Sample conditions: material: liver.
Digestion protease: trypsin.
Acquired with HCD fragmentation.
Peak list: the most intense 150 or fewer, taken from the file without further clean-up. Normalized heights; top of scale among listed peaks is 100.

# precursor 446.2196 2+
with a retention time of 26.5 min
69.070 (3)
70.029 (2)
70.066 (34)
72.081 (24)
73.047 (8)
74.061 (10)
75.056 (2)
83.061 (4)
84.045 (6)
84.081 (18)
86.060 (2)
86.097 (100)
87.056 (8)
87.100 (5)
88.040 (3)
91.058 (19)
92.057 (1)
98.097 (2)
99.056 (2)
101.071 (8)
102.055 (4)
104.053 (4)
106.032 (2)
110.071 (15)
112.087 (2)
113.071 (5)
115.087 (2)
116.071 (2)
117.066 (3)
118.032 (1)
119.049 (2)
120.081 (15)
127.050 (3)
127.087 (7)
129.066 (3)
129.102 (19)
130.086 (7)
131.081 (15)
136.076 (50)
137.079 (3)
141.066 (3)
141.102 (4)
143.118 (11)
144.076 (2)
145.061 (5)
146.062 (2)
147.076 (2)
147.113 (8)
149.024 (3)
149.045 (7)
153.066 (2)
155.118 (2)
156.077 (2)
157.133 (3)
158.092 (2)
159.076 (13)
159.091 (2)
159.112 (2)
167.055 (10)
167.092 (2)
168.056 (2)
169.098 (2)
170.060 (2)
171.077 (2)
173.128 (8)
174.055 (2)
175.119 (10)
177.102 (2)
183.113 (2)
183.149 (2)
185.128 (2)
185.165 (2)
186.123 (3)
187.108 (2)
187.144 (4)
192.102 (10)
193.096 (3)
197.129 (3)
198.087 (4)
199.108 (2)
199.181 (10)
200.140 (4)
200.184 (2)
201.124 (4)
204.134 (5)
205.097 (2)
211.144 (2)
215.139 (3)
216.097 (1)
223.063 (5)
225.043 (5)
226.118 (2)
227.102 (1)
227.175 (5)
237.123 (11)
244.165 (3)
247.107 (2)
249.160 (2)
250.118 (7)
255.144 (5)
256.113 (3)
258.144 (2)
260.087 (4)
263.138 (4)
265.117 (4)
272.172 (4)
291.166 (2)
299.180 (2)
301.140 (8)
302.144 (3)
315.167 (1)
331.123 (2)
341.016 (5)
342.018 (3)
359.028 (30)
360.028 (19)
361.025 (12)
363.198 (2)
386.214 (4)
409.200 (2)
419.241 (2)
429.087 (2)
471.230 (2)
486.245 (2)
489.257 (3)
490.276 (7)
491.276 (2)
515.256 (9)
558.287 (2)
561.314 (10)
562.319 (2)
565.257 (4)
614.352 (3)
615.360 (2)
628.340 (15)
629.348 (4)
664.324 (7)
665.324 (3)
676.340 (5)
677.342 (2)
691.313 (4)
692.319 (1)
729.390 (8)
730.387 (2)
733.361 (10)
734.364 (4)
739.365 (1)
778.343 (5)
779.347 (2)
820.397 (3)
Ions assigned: 263.138 is y2, 419.241 is y3, 490.276 is y4, 561.314 is y5, 676.340 is y6, 733.361 is y7, 820.397 is y8, 159.076 is b2, 216.097 is b3, 331.123 is b4, 141.066 is b2-H2O, 198.087 is b3-H2O, 131.081 is a2, 70.066 is imm(P), 88.040 is imm(D), 112.087 is imm(R-NH3), 120.081 is imm(F), 491.276 is y4 isotope, 562.319 is y5 isotope, 677.342 is y6 isotope, 734.364 is y7 isotope
ID: ASGDAARPF [95%]
Modified residues: none
Elemental formula: C38H58N12O13
Calculated monoisotopic mass: 890.4246 Da
Precursor mass error: +0.0 ppm
Cleavages seen: 7 of 8
Precursor neutral mass: 890.425 Da
Cleavage: one end was not made by the enzyme
Stretches of unproven order: P8-F9